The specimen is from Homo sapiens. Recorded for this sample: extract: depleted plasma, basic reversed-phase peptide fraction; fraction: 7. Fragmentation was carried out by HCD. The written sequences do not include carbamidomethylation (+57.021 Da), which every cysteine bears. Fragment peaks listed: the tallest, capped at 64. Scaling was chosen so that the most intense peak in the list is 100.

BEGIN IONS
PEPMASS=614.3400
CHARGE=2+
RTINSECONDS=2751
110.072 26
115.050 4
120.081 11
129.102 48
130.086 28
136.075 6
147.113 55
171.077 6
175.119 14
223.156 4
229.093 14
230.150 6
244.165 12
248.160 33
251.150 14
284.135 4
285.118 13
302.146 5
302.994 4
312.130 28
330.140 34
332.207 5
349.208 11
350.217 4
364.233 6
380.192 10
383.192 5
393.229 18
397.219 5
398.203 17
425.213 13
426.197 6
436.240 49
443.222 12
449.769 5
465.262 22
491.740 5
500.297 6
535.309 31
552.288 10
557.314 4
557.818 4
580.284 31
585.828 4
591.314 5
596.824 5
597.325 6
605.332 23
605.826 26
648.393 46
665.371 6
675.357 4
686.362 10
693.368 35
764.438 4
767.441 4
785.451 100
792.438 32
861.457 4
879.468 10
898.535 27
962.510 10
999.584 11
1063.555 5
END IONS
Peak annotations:
m/z 147.113: y1
m/z 248.160: y2
m/z 349.208: y3
m/z 436.240: y4
m/z 535.309: y5
m/z 648.393: y6
m/z 785.451: y7
m/z 393.229: y7²⁺
m/z 898.535: y8
m/z 449.769: y8²⁺
m/z 999.584: y9
m/z 500.297: y9²⁺
m/z 557.314: y10²⁺
m/z 585.828: y11²⁺
m/z 115.050: b2
m/z 229.093: b3
m/z 330.140: b4
m/z 443.222: b5
m/z 580.284: b6
m/z 693.368: b7
m/z 792.438: b8
m/z 879.468: b9
m/z 129.102: y1-H2O
m/z 130.086: y1-NH3
m/z 230.150: y2-H2O
m/z 767.441: y7-H2O
m/z 312.130: b4-H2O
m/z 425.213: b5-H2O
m/z 426.197: b5-NH3
m/z 675.357: b7-H2O
m/z 861.457: b9-H2O
m/z 962.510: b10-H2O
m/z 1063.555: b11-H2O
m/z 302.146: a4
m/z 552.288: a6
m/z 665.371: a7
m/z 764.438: a8
m/z 605.332: p-H2O²⁺
m/z 605.826: p-NH3²⁺
m/z 223.156: internal-LH-CO
m/z 251.150: internal-LH
m/z 350.217: internal-HLV
m/z 364.233: internal-LHL
m/z 110.072: immonium H
m/z 557.818: y10²⁺ iso1
Putative peptide: GGNTLHLVSTTK
Match confidence: confident, 99%
Modified residues: none; Theoretical neutral mass: 1226.6619 Da; Error: +2.9 ppm; Matched intensity: 84%; Observed mass: 1226.665 Da